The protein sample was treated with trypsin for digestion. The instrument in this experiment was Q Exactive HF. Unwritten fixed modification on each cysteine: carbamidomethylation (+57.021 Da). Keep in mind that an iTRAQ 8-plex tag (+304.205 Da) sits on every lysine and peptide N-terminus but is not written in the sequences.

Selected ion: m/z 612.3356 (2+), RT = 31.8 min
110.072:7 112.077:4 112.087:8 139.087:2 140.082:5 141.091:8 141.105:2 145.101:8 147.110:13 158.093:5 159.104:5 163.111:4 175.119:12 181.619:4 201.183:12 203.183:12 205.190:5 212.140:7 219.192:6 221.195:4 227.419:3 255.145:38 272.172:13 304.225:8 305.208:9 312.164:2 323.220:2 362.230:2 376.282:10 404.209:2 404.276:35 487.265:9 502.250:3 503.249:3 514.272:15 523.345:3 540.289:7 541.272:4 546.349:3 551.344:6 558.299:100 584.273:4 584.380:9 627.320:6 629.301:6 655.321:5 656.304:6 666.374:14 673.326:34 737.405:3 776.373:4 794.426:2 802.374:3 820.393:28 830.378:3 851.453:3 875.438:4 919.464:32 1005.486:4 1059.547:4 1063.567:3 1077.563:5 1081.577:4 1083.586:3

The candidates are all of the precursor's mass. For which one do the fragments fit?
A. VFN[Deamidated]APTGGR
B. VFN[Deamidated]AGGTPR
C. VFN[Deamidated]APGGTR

Choice B, VFN[Deamidated]AGGTPR.

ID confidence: confident
Peak identities: Imm-R-NH3 = 112.087; y1-NH3 = 158.093; y1 = 175.119; y2-NH3 = 255.145; y2 = 272.172; a1 = 376.282; b1 = 404.276; y5 = 487.265; a2 = 523.345; y6-H2O = 540.289; y6-NH3 = 541.272; b2 = 551.344; y6 = 558.299; y7-H2O = 655.321; y7-NH3 = 656.304; b3 = 666.374; y7 = 673.326; b4 = 737.405; b5 = 794.426; y8-H2O = 802.374; y8 = 820.393; b6 = 851.453